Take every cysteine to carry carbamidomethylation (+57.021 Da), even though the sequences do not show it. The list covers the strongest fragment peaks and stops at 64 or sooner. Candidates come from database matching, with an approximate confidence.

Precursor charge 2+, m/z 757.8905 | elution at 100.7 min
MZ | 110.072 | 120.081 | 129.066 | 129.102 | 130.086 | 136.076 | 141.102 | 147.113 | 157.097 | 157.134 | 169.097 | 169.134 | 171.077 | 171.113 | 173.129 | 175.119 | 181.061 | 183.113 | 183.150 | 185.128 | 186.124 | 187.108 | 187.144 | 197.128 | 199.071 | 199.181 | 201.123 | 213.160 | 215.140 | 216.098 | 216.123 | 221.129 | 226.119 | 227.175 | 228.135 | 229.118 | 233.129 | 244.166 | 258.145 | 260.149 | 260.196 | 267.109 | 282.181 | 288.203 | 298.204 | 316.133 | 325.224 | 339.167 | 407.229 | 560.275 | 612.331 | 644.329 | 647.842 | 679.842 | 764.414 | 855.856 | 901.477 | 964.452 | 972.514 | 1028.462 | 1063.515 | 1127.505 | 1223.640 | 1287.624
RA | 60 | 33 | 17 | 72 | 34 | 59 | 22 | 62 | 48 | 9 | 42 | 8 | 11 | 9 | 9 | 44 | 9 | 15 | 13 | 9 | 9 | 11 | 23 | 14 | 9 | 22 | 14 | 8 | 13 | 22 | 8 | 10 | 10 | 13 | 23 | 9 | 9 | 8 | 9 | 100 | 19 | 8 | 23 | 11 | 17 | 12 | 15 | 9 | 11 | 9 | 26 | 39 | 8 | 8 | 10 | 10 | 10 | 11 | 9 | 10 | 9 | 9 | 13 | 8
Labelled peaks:
147.113 → y1 +K
260.196 → y2 +L
764.414 → y6
901.477 → y7 +H
972.514 → y8 +A
560.275 → y9++ +M(ox)
1287.624 → y11 +PA
644.329 → y11++
679.842 → y12++ +A
157.097 → b2 +GV
228.135 → b3 +A
130.086 → y1-NH3
1223.640 → y11-CH4SO
647.842 → y12-CH4SO++
129.102 → a2
316.133 → internal-PAM(ox)
110.072 → Imm-H
120.081 → Imm-F
Suggested sequence: GVAPAM(ox)AHFDELLK
P(correct): 99%
PTMs: oxidation on M6
Elemental formula: C68H107N17O20S
Theoretical neutral mass: 1513.7599 Da
Share of listed intensity explained: 38%

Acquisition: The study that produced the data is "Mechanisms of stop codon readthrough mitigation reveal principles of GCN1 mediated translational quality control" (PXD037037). Species listed for the study: Caenorhabditis elegans and Homo sapiens. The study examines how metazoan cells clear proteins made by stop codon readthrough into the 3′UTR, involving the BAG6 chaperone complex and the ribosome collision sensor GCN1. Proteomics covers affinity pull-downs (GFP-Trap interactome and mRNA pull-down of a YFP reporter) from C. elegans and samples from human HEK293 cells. The proteins had been digested by trypsin. Spectra were acquired by HCD fragmentation; the instrument was Q Exactive HF.